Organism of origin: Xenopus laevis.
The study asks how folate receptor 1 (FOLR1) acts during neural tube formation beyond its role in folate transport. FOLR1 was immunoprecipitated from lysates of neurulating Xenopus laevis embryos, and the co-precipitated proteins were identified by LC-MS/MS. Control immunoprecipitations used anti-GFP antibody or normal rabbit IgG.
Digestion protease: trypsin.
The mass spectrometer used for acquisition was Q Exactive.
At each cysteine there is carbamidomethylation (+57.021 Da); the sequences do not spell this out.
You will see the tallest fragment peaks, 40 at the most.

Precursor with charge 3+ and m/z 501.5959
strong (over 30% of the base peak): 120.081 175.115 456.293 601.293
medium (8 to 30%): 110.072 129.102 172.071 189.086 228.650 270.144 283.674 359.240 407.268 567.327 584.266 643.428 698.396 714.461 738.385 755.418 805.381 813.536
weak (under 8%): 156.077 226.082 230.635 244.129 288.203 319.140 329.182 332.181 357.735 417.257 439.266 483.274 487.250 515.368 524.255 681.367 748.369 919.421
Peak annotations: y2 +LR = 288.203 | y3 +A = 359.240 | y4 +P = 456.293 | y4²⁺ = 228.650 | y6 +NQ = 698.396 | y7 +G = 755.418 | b3 +KAE = 329.182 | b5 +TG = 487.250 | b5²⁺ = 244.129 | b6 +N = 601.293 | b7 +F = 748.369 | b8 +G = 805.381 | b9 +N = 919.421 | y4-NH3 = 439.266 | y5-NH3 = 567.327 | y6-NH3 = 681.367 | y7-NH3 = 738.385 | b6-NH3 = 584.266 | internal-GN = 172.071 | internal-GNF = 319.140 | F immonium = 120.081
Possible peptides:
* KAETGNFGNQPALR: secure
PTMs: none | Theoretical neutral mass: 1501.7637 Da | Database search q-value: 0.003 | Organism: Xenopus laevis | Residues the ladder does not order: K1-E3, T4-G5, L13-R14